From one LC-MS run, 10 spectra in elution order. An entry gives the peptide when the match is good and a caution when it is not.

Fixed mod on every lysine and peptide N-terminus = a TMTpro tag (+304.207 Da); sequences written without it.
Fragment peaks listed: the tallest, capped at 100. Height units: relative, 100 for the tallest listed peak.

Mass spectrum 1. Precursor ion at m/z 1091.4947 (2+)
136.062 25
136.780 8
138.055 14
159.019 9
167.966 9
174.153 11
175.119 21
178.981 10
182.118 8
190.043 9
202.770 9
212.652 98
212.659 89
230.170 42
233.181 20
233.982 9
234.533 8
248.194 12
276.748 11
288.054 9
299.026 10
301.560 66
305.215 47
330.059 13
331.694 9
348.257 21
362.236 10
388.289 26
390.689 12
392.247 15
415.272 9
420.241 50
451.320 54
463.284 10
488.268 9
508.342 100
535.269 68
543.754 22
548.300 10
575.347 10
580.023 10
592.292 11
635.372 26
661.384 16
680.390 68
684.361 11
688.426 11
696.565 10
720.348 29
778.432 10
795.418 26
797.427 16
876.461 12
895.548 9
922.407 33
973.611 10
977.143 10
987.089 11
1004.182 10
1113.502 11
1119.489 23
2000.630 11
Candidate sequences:
- DDGQSDS[+79.9663]QAVDGDGK - good, 95%
Calculated mass: 2180.9720 Da | Bond coverage: 9 of 14 | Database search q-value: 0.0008
Assigned peaks: 508.342 -> y2, 680.390 -> y4, 535.269 -> b2, 451.320 -> y1, 420.241 -> b1, 305.215 -> tag ion, 922.407 -> b6, 720.348 -> b4, 795.418 -> y5, 1119.489 -> b8-H3PO4, 392.247 -> a1, 592.292 -> b3

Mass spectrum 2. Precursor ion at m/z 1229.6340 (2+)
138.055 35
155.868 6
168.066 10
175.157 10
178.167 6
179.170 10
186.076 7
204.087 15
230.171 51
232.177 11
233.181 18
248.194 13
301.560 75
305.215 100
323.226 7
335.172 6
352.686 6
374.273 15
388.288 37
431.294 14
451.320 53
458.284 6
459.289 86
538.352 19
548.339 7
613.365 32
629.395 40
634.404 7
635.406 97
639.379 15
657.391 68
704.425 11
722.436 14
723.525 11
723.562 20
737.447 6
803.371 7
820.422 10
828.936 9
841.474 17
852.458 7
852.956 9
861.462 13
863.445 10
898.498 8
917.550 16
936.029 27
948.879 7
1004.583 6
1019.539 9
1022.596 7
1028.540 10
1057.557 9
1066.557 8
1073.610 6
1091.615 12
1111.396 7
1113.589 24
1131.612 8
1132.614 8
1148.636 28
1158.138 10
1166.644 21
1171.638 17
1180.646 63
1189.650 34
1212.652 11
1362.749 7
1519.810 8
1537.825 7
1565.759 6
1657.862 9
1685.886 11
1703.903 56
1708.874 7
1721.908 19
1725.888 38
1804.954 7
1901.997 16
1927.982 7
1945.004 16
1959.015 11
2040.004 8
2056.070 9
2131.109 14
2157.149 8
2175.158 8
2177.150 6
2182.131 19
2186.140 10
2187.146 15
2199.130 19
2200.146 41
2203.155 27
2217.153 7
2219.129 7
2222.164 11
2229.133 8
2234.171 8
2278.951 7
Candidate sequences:
- PGPTPSGTNVGSSGRS[+79.9663]PSK - good, 95%
Calculated mass: 2457.2510 Da | Bond coverage: 10 of 18
Assigned peaks: 305.215 -> tag ion, 635.406 -> y3, 459.289 -> b2, 657.391 -> b4, 1180.646 -> p-H3PO4 2+, 1703.903 -> y15-H3PO4, 451.320 -> y1, 629.395 -> a4, 1725.888 -> b16-H3PO4, 1148.636 -> y9-H3PO4, 1113.589 -> b9, 538.352 -> y2, 841.474 -> b6, 1901.997 -> y17-H3PO4, 917.550 -> y6-H3PO4, 639.379 -> b4-H2O, 374.273 -> a1, 431.294 -> a2, 1091.615 -> y8-H3PO4, 704.425 -> y4-H3PO4, 1959.015 -> y18-H3PO4, 1212.652 -> b10, 863.445 -> b16-H3PO4 2+, 820.422 -> b15-NH3 2+, 828.936 -> b15 2+, 852.956 -> y15-H3PO4 2+ isotope, 1519.810 -> y13-H3PO4, 898.498 -> b7, 1804.954 -> y16-H3PO4, 852.458 -> y15-H3PO4 2+, 1004.583 -> y7-H3PO4

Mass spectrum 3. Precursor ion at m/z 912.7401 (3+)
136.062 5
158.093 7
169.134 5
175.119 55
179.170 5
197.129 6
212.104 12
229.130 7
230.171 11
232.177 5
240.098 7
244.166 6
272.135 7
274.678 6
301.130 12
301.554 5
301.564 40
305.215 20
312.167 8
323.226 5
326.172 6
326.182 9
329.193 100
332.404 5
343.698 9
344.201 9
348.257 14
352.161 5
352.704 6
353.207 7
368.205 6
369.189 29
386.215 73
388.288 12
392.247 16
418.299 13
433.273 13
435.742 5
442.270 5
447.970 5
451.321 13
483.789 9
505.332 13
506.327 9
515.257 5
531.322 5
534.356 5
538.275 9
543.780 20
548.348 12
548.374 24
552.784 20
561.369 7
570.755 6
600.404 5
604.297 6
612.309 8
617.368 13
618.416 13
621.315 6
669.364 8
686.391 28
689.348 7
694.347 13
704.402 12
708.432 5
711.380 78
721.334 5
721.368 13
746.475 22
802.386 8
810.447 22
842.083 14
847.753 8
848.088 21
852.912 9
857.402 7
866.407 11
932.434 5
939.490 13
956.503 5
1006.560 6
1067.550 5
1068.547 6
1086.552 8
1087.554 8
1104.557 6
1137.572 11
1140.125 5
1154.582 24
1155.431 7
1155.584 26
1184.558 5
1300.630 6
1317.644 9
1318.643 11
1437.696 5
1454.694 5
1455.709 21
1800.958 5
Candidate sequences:
- SRSS[+79.9663]PSTDHY[+79.9663]SQEVPVEPNR - tentative, 55%
- SRS[+79.9663]SPSTDHY[+79.9663]SQEVPVEPNR - tentative, 40%
The site of the modification is ambiguous.
Assigned peaks, assuming the first: 711.380 -> y6, 386.215 -> y3, 175.119 -> y1, 369.189 -> y3-NH3, 1155.584 -> y10 isotope, 1154.582 -> y10, 810.447 -> y7, 552.784 -> b8-H3PO4 2+, 305.215 -> tag ion, 392.247 -> b1, 939.490 -> y8, 617.368 -> b3-H2O, 694.347 -> y6-NH3, 704.402 -> b4-H3PO4, 548.348 -> b2, 802.386 -> b4, 272.135 -> y2-NH3, 158.093 -> y1-NH3, 274.678 -> b2 2+, 352.704 -> b4-H3PO4 2+, 1104.557 -> b8-H3PO4, 368.205 -> y3-H2O, 1068.547 -> y9 isotope, 621.315 -> b9-H3PO4 2+, 326.172 -> internal EVP, 531.322 -> b2-NH3, 1067.550 -> y9, 515.257 -> y4

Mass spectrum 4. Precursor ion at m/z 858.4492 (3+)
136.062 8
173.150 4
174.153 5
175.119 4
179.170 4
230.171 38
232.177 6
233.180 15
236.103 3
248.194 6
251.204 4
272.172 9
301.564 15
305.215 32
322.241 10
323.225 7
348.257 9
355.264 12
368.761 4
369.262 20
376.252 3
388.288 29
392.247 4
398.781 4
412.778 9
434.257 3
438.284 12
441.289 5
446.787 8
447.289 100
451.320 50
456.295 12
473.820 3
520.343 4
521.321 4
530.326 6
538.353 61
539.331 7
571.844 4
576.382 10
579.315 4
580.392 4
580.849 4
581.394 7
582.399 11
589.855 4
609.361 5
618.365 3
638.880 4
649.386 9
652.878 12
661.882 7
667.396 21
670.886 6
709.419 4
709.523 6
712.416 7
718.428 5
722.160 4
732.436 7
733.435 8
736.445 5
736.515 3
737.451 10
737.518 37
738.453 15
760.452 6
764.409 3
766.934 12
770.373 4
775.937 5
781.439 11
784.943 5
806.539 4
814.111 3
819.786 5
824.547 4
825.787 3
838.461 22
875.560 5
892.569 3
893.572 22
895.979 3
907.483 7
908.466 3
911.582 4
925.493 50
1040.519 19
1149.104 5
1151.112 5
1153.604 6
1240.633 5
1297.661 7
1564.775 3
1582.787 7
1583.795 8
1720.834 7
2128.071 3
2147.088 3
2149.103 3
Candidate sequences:
- KSS[+79.9663]PSTGSLDSGNESK - good, 85%
- KSSPS[+79.9663]TGSLDSGNESK - speculative, 10%
The site of the modification is ambiguous.
Calculated mass: 2572.3203 Da | Bond coverage: 13 of 15
Assigned peaks, assuming the first: 447.289 -> b3-H3PO4 2+, 538.353 -> y2, 451.320 -> y1, 925.493 -> y6, 737.518 -> b1, 305.215 -> tag ion, 893.572 -> b3-H3PO4, 838.461 -> y5, 667.396 -> y3, 369.262 -> b1 2+, 1040.519 -> y7, 781.439 -> y4, 649.386 -> y3-H2O, 412.778 -> b2 2+, 1583.795 -> y13 isotope, 539.331 -> b5-H3PO4 2+, 1297.661 -> y10, 661.882 -> b8-H3PO4 2+, 1582.787 -> y13, 907.483 -> y6-H2O, 709.523 -> a1, 1153.604 -> y8, 775.937 -> b10-H3PO4 2+, 1240.633 -> y9, 718.428 -> b9-H3PO4 2+, 521.321 -> y2-NH3, 589.855 -> b6-H3PO4 2+, 824.547 -> b2, 520.343 -> y2-H2O, 579.315 -> b5-H2O 2+, 806.539 -> b2-H2O, 825.787 -> p-H3PO4 3+, 908.466 -> y6-NH3, 1564.775 -> y13-H2O, 764.409 -> y4-NH3, 618.365 -> b7-H3PO4 2+

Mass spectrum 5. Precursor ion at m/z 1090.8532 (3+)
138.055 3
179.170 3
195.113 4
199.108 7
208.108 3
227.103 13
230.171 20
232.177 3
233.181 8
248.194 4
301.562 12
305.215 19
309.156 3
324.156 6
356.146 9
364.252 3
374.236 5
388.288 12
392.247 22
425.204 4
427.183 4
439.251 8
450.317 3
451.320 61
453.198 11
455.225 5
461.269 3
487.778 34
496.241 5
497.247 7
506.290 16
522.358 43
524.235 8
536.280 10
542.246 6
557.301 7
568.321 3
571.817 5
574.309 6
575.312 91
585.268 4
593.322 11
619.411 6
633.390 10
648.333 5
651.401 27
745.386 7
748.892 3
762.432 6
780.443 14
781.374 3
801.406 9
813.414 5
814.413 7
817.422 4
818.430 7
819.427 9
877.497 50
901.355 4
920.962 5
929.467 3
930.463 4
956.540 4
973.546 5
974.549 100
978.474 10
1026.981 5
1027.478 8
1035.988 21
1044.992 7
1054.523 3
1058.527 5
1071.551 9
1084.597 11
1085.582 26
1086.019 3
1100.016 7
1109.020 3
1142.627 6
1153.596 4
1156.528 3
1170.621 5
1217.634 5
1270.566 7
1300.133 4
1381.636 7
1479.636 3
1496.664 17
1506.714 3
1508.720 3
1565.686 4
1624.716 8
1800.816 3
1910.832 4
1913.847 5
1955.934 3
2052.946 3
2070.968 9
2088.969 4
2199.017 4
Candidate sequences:
- SNS[+79.9663]PENRVPTQQSEDDQPPEEAK - firm, 99%
Calculated mass: 3269.5335 Da | Bond coverage: 10 of 22
Assigned peaks: 974.549 -> y6, 575.312 -> b3-H3PO4, 451.320 -> y1, 877.497 -> y5, 522.358 -> y2, 487.778 -> y6 2+, 651.401 -> y3, 1085.582 -> y7-NH3, 392.247 -> b1, 1035.988 -> b16-H3PO4 2+, 305.215 -> tag ion, 506.290 -> b2, 780.443 -> y4, 227.103 -> internal PE, 453.198 -> internal PPEE, 1084.597 -> y7-H2O, 536.280 -> b7-H3PO4 2+, 633.390 -> y3-H2O, 978.474 -> b15-H3PO4 2+, 801.406 -> b5-H3PO4, 1071.551 -> b7-H3PO4, 356.146 -> internal PEE, 2070.968 -> b16-H3PO4, 524.235 -> internal PPEEA, 439.251 -> y5 2+, 1100.016 -> b17-H3PO4 2+, 199.108 -> internal PT, 497.247 -> internal PENR, 762.432 -> y4-H2O, 324.156 -> internal PPE, 1170.621 -> b8-H3PO4, 920.962 -> b14-H3PO4 2+, 455.225 -> internal PTQQ, 1217.634 -> y8, 956.540 -> y6-H2O, 195.113 -> internal PP, 427.183 -> internal PEEA, 585.268 -> b7 2+, 2199.017 -> b17-H3PO4, 364.252 -> a1, 1955.934 -> b15-H3PO4, 748.892 -> b11-H3PO4 2+

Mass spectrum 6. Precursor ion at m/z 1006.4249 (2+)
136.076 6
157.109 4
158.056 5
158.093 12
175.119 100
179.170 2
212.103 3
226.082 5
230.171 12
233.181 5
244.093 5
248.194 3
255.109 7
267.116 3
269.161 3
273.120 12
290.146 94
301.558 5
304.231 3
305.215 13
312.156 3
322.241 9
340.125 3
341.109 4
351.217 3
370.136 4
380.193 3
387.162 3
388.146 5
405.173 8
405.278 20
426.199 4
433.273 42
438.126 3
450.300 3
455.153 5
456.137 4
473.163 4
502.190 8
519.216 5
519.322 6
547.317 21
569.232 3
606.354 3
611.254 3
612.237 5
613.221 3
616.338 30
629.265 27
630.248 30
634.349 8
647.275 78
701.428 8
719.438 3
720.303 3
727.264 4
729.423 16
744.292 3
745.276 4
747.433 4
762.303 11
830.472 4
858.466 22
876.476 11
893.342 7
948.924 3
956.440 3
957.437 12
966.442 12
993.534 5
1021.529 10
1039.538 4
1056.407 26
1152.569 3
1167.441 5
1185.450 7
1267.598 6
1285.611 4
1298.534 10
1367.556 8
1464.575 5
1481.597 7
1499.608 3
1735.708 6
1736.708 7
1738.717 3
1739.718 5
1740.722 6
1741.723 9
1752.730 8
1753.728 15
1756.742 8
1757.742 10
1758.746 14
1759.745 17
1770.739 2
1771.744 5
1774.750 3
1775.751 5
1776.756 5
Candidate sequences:
- QNS[+79.9663]LEYMDQNDDR - firm, 99%
Calculated mass: 2010.8315 Da | Bond coverage: 12 of 12 | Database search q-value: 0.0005
Assigned peaks: 175.119 -> y1, 290.146 -> y2, 647.275 -> y5, 433.273 -> b1, 630.248 -> y5-NH3, 616.338 -> b3-H3PO4, 629.265 -> y5-H2O, 1056.407 -> y8, 858.466 -> b5-H3PO4, 547.317 -> b2, 405.278 -> a1, 729.423 -> b4-H3PO4, 305.215 -> tag ion, 957.437 -> p-H3PO4 2+, 158.093 -> y1-NH3, 273.120 -> y2-NH3, 762.303 -> y6, 1298.534 -> y10, 1021.529 -> b6-H3PO4, 1367.556 -> y11-H3PO4, 502.190 -> y4-NH3, 405.173 -> y3, 1481.597 -> y12-H3PO4, 893.342 -> y7, 1185.450 -> y9, 1267.598 -> b8-H3PO4, 136.076 -> imm. Y, 519.322 -> a2, 1167.441 -> y9-H2O, 519.216 -> y4, 388.146 -> y3-NH3, 244.093 -> internal DQ, 745.276 -> y6-NH3, 473.163 -> internal DQND, 157.109 -> y1-H2O, 1152.569 -> b7-H3PO4, 956.440 -> b5, 387.162 -> y3-H2O, 744.292 -> y6-H2O

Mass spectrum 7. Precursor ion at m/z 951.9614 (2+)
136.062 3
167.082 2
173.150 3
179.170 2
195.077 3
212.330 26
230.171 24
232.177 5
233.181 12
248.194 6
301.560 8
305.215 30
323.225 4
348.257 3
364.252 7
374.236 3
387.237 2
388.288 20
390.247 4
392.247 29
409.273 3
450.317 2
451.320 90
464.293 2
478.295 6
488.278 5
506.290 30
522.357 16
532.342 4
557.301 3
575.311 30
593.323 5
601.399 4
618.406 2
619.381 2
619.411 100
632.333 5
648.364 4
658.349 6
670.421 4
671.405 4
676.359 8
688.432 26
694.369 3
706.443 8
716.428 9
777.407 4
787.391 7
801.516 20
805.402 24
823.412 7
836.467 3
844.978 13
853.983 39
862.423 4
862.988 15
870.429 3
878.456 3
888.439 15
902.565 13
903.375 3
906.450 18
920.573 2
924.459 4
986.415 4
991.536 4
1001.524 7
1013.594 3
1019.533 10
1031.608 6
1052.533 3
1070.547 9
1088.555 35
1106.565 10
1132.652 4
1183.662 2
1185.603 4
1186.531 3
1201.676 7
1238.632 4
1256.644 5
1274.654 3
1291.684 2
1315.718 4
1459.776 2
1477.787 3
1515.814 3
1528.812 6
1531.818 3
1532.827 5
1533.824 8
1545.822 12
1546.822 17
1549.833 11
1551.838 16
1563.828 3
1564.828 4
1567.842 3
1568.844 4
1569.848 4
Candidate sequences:
- SNS[+79.9663]TETLS[+79.9663]PAK - fair, 65%
- SNST[+79.9663]ETLS[+79.9663]PAK - speculative, 30%
The site of the modification is ambiguous.
Assigned peaks, assuming the first: 619.411 -> y3, 451.320 -> y1, 575.311 -> b3-H3PO4, 305.215 -> tag ion, 506.290 -> b2, 392.247 -> b1, 688.432 -> y4-H3PO4, 805.402 -> b5-H3PO4, 801.516 -> y5-H3PO4, 906.450 -> b6-H3PO4, 522.357 -> y2, 902.565 -> y6-H3PO4, 1019.533 -> b7-H3PO4, 676.359 -> b4-H3PO4, 364.252 -> a1, 478.295 -> a2, 1031.608 -> y7-H3PO4, 488.278 -> b2-H2O, 601.399 -> y3-H2O, 986.415 -> b6-H2O, 1132.652 -> y8-H3PO4, 903.375 -> b5, 1186.531 -> b8-H3PO4

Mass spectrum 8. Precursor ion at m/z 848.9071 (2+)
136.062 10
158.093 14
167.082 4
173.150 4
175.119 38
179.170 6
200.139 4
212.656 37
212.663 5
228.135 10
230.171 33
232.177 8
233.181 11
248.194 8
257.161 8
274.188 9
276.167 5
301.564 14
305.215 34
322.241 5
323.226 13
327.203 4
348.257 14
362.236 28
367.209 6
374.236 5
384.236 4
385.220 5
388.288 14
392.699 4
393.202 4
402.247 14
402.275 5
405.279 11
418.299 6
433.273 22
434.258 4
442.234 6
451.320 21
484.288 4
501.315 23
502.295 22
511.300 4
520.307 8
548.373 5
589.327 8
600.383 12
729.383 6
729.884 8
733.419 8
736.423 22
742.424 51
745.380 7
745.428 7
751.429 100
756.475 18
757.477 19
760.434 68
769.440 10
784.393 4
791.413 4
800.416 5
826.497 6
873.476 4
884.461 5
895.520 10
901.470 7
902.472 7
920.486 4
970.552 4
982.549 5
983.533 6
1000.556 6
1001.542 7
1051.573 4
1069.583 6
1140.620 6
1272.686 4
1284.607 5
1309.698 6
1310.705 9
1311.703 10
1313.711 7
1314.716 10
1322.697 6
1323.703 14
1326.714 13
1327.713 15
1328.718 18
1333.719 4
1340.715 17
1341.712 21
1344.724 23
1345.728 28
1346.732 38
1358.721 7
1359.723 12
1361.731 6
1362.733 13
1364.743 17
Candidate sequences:
- GASS[+79.9663]SS[+79.9663]GVVVQVR - tentative, 40%
- GASS[+79.9663]S[+79.9663]SGVVVQVR - speculative, 30%
- GASSS[+79.9663]S[+79.9663]GVVVQVR - speculative, 15%
- GAS[+79.9663]SSS[+79.9663]GVVVQVR - speculative, 5%
The site of the modification is ambiguous.
Assigned peaks, assuming the first: 175.119 -> y1, 305.215 -> tag ion, 362.236 -> b1, 501.315 -> y4, 502.295 -> b3-H2O, 433.273 -> b2, 756.475 -> y7, 402.247 -> y3, 158.093 -> y1-NH3, 600.383 -> y5, 405.279 -> a2, 274.188 -> y2, 257.161 -> y2-NH3, 520.307 -> b3, 589.327 -> b4-H3PO4, 385.220 -> y3-NH3, 484.288 -> y4-NH3, 384.236 -> y3-H2O

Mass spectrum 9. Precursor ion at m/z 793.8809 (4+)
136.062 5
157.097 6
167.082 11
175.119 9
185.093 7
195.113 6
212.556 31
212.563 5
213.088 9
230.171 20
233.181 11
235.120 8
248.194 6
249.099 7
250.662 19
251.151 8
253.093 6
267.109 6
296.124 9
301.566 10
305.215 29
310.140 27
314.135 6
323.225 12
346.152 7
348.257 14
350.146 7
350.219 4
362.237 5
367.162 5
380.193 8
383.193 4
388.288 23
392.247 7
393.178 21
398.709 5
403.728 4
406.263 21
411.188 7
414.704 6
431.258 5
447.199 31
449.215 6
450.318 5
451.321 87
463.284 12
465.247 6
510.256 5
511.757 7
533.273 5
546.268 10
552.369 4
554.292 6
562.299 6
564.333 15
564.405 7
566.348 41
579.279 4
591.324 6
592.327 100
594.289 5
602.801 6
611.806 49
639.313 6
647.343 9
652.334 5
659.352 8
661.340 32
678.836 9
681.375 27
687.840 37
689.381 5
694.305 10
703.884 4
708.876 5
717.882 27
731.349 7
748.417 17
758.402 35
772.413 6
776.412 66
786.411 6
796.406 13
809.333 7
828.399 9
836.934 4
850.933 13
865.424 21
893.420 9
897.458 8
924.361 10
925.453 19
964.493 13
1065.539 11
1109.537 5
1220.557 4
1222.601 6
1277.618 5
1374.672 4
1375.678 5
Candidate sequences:
- TGEPSPPHDVLHEPPDTVS[+79.9663]DDDK - firm, 99%
Calculated mass: 3171.4895 Da | Bond coverage: 15 of 22
Assigned peaks: 592.327 -> b3, 451.321 -> y1, 776.412 -> b5, 611.806 -> b9 2+, 566.348 -> y2, 687.840 -> y10-H3PO4 2+, 758.402 -> b5-H2O, 661.340 -> b10 2+, 447.199 -> internal PPHD, 305.215 -> tag ion, 310.140 -> internal PPD, 717.882 -> b11 2+, 681.375 -> y3, 406.263 -> b1, 865.424 -> y5-H3PO4, 748.417 -> a5, 564.333 -> a3, 850.933 -> b13 2+, 796.406 -> y4, 964.493 -> y6-H3PO4, 463.284 -> b2, 1065.539 -> y7-H3PO4, 167.082 -> internal PS-H2O, 546.268 -> internal PPHDV, 296.124 -> internal EPS-H2O, 213.088 -> internal PD, 659.352 -> internal PPHDVL, 251.151 -> internal LH, 380.193 -> internal LHE, 235.120 -> internal PH, 185.093 -> internal PS, 249.099 -> internal HE-H2O, 350.146 -> internal PHD, 411.188 -> internal EPSP, 253.093 -> internal HD, 1222.601 -> b9, 267.109 -> internal HE, 554.292 -> b8 2+, 465.247 -> internal HDVL, 786.411 -> b12 2+, 449.215 -> internal PHDV, 157.097 -> internal PS-CO, 562.299 -> internal PHDVL, 314.135 -> internal EPS, 639.313 -> y9-H3PO4 2+, 602.801 -> b9-H2O 2+, 195.113 -> internal PP, 533.273 -> y7-H3PO4 2+, 689.381 -> b4, 1277.618 -> y9-H3PO4, 652.334 -> b10-H2O 2+, 708.876 -> b11-H2O 2+, 398.709 -> y4 2+, 510.256 -> internal PPDTV, 1375.678 -> y10-H3PO4 isotope, 1374.672 -> y10-H3PO4, 350.219 -> internal VLH

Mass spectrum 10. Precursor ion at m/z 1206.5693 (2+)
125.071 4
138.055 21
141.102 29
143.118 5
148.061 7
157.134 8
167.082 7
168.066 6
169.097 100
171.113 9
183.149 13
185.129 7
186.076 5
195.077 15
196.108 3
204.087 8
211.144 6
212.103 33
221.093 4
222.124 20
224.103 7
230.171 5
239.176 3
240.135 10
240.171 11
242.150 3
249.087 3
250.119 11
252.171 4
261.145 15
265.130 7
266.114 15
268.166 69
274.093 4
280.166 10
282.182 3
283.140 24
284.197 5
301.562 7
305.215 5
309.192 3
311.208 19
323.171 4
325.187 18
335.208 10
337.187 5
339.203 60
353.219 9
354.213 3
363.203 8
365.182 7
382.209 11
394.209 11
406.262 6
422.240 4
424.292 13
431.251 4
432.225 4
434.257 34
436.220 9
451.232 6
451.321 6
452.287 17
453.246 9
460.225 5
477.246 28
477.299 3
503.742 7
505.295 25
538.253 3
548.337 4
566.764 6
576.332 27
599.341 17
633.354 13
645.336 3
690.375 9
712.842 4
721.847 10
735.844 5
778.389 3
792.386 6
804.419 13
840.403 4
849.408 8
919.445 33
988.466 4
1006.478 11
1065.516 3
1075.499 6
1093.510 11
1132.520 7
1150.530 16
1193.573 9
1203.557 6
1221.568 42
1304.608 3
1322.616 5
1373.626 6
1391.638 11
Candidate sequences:
- EAAGGNDSSGATS[+79.9663]PINPAVALE - firm, 99%
Calculated mass: 2411.1178 Da | Bond coverage: 16 of 21 | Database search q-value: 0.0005
Assigned peaks: 268.166 -> internal PAV, 339.203 -> internal PAVA, 1221.568 -> b11, 434.257 -> b1, 919.445 -> b7, 576.332 -> b3, 505.295 -> b2, 283.140 -> internal NPA, 325.187 -> internal PIN, 452.287 -> internal PAVAL, 599.341 -> y6, 1150.530 -> b10, 261.145 -> y2, 804.419 -> b6, 633.354 -> b4, 1391.638 -> b13-H3PO4, 1006.478 -> b8, 1093.510 -> b9, 382.209 -> internal NPAV, 690.375 -> b5, 1193.573 -> a11, 148.061 -> y1, 1132.520 -> b10-H2O, 1075.499 -> b9-H2O, 406.262 -> a1, 1203.557 -> b11-H2O, 284.197 -> internal VAL, 305.215 -> tag ion, 1322.616 -> b12, 431.251 -> y4, 988.466 -> b8-H2O, 548.337 -> a3, 422.240 -> internal PINP, 1065.516 -> a9, 1304.608 -> b12-H2O, 477.299 -> a2, 242.150 -> internal AVA

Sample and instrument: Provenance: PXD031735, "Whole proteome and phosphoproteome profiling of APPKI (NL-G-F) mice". The biological source of the sample is Mus musculus. Brain proteome and phosphoproteome of APP knock-in (NL-G-F) mice were profiled with TMT labelling and compared with wild type controls to understand molecular changes in amyloid pathology. Conditions of this sample: material: brain. Protein digestion was performed with trypsin. Measured on Q Exactive HF (HCD).